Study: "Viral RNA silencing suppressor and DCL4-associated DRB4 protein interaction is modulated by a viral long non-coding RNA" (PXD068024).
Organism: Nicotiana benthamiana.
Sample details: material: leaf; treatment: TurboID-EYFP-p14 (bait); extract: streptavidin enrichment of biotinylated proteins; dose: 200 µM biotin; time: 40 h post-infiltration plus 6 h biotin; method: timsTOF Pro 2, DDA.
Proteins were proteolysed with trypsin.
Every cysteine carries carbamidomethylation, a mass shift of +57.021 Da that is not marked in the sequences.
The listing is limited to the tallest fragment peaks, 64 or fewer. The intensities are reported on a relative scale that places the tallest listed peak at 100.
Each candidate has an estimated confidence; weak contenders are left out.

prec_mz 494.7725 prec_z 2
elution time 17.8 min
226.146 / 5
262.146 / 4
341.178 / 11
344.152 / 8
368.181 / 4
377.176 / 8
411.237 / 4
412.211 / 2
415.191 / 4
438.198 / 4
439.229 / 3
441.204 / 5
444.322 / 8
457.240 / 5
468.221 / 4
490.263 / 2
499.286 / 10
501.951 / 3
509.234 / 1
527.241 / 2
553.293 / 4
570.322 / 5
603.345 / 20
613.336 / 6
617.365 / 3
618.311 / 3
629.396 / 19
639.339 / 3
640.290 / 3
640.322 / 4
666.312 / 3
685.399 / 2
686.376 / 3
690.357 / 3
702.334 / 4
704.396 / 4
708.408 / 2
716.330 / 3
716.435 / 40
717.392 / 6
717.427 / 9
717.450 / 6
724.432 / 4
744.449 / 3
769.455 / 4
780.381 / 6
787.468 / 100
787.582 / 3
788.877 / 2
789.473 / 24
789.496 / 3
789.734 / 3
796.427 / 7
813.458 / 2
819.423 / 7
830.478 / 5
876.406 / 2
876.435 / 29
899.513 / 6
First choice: ASNILLDSR
Est. probability: 99%
Modifications: none | Elemental formula: C41H73N13O15 | Precursor error: -4.5 ppm | Backbone bonds with an ion: 6 of 8
Fragment ions:
mz,ion
262.146,y2
377.176,y3
490.263,y4
603.345,y5
716.435,y6
830.478,y7
499.286,b5
813.458,y7-NH3
796.427,b8-H2O
Probable co-eluting peptide: IGDSTLDLR, 2+, precursor 495.27. Ions: y5 617.365, b7 702.334, y6 704.396, y7 819.423, y8 876.435